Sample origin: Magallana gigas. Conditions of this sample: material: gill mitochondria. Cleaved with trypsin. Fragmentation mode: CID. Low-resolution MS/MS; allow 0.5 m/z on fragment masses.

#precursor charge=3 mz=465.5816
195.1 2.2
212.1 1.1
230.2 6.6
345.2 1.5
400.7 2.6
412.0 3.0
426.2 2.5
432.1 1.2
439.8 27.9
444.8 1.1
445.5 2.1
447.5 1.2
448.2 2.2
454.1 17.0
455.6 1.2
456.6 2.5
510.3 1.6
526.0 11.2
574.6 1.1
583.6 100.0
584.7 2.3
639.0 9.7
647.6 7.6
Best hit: TQDIDRGVSYLK (99%)
PTMs: none; Chemical formula: C60H99N17O21; Theoretical neutral mass: 1393.7201 Da; Backbone bonds with an ion: 4 of 11; Order not shown by the fragments: I4-D5, R6-K12
Annotated peaks:
| m/z | ion |
|---|---|
| 583.6 | y10++ |
| 526.0 | y9++ |
| 647.6 | y11++ |
| 230.2 | b2 |
| 412.0 | y7++ |